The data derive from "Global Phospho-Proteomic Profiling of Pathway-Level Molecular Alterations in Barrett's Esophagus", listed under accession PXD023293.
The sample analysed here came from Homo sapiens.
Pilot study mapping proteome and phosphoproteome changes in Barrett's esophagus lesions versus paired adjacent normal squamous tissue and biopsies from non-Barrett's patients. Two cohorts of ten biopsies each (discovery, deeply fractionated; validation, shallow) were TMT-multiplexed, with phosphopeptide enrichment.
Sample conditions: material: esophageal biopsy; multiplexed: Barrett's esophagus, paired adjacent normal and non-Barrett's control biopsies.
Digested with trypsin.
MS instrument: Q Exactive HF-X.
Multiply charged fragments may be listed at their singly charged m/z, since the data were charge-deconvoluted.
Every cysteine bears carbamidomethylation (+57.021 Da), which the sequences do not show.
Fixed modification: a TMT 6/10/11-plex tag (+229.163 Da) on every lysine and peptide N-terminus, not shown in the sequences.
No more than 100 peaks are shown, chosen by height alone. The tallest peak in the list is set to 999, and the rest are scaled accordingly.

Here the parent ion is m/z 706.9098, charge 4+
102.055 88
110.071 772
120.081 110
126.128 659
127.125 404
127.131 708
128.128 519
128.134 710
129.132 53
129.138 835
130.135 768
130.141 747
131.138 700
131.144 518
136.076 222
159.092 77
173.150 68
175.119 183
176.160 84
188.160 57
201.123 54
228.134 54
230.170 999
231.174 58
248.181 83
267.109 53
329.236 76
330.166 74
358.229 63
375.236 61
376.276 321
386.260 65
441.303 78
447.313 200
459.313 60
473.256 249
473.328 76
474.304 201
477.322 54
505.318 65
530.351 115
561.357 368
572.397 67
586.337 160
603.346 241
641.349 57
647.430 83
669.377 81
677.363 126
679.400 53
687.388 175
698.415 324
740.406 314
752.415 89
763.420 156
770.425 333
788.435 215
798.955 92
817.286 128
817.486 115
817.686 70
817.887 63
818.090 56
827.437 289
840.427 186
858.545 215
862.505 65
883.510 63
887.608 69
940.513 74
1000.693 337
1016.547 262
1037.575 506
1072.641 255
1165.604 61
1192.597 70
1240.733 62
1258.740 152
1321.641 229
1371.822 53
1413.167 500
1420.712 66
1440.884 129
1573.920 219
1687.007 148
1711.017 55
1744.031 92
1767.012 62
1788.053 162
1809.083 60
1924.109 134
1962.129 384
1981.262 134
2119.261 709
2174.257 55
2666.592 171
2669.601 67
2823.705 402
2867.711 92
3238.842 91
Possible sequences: {"QDLTTLDVTKLTPLSHEVISR": "99%"}
PTMs: only the fixed ones; Matched intensity: 60%; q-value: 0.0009
Annotated peaks:
175.12: y1 +R
375.24: y3 +IS
474.30: y4 +V
603.35: y5 +E
740.41: y6 +H
827.44: y7 +S
1037.58: y9 +PL
1809.08: y14
1924.11: y15 +D
358.23: b1 +Q
473.26: b2 +D
586.34: b3 +L
687.39: b4 +T
788.44: b5 +T
1016.55: b7 +LD
1573.92: b10 +VTK
1687.01: b11 +L
1788.05: b12 +T
669.38: b4-18
770.43: b5-18
883.51: b6-18
330.17: int. DLT
572.40: int. TKL
102.06: imm E
110.07: imm H
230.17: whole tag
126.13: reporter ion
127.13: reporter ion
127.13: reporter ion
128.13: reporter ion
128.13: reporter ion
129.13: reporter ion
129.14: reporter ion
130.14: reporter ion
130.14: reporter ion
131.14: reporter ion
131.14: reporter ion
231.17: whole tag M+1